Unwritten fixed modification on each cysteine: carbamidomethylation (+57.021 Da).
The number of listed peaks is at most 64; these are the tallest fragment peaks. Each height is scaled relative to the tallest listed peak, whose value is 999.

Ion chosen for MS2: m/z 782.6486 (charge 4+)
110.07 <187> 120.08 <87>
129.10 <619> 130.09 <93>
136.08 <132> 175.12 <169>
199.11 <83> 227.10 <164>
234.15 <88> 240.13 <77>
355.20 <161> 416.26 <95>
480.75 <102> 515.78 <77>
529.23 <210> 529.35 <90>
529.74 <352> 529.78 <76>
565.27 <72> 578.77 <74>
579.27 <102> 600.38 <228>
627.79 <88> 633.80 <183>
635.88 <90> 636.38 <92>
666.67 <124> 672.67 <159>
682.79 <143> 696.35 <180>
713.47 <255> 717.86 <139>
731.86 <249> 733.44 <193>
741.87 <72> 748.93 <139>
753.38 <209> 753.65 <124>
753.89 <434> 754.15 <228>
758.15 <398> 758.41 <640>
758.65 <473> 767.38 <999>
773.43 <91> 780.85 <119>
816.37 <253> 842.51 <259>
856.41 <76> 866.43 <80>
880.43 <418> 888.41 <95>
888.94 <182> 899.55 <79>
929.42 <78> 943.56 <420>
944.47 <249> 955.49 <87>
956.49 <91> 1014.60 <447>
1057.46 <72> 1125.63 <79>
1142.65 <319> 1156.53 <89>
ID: none found

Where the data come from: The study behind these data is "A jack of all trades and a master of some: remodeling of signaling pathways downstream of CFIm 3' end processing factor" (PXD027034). Organism(s): Homo sapiens. Sample details: material: cultured cells (cell line). Note that the instrument was Q Exactive HF.